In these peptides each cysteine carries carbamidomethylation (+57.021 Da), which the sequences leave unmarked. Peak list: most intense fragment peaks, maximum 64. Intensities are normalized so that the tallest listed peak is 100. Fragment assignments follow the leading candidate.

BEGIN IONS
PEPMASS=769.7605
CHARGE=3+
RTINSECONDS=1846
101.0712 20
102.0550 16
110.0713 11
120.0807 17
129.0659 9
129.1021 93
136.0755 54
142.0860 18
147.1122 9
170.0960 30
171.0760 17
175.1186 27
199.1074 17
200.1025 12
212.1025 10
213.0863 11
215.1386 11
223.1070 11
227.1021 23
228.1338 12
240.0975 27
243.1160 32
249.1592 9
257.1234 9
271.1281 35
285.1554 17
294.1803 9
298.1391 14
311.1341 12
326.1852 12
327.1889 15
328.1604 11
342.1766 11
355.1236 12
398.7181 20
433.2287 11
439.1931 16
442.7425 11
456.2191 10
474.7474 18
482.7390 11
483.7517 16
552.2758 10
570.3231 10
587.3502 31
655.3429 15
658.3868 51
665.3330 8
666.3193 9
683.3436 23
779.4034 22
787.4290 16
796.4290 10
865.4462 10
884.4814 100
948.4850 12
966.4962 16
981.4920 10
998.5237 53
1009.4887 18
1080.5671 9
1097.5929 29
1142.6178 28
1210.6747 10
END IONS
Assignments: 175.1186 y1 +R, 587.3502 y5, 294.1803 y5^2, 658.3868 y6 +A, 787.4290 y7 +E, 884.4814 y8 +P, 442.7425 y8^2, 998.5237 y9 +N, 257.1234 b2 +QQ, 328.1604 b3 +A, 456.2191 b4 +Q, 683.3436 b6 +LN, 796.4290 b7 +L, 1097.5929 b10 +STL, 1210.6747 b11 +L, 570.3231 y5-NH3, 981.4920 y9-NH3, 240.0975 b2-NH3, 311.1341 b3-NH3, 439.1931 b4-NH3, 552.2758 b5-NH3, 665.3330 b6-H2O, 666.3193 b6-NH3, 779.4034 b7-NH3, 865.4462 b8-H2O, 966.4962 b9-H2O, 1080.5671 b10-NH3, 101.0712 a1, 199.1074 int(PT), 200.1025 int(QA), 212.1025 int(NP), 215.1386 int(TL), 227.1021 int(PE), 228.1338 int(LN), 298.1391 int(PEA), 102.0550 immonium E
Plausible peptides:
1. QQAQLNLSTLLVNPEAPTLTR (prob. 0.99)
PTMs: none
Calculated monoisotopic mass: 2306.2594 Da
Mass error: +0.1 ppm
Share of listed intensity explained: 55%
Cleavages seen: 13 of 20
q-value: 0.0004
Protein: Fatty acid synthase (FASN, F7DDN1)
Protein positions: 2296-2316
Taxon: Equus caballus
Measured neutral mass: 2306.260 Da
Order not shown by the fragments: L5-N6, S8-L10, P17-T20

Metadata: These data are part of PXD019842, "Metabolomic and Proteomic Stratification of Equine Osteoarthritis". Species: Equus caballus. Protein cleavage by trypsin. Measured on Q Exactive.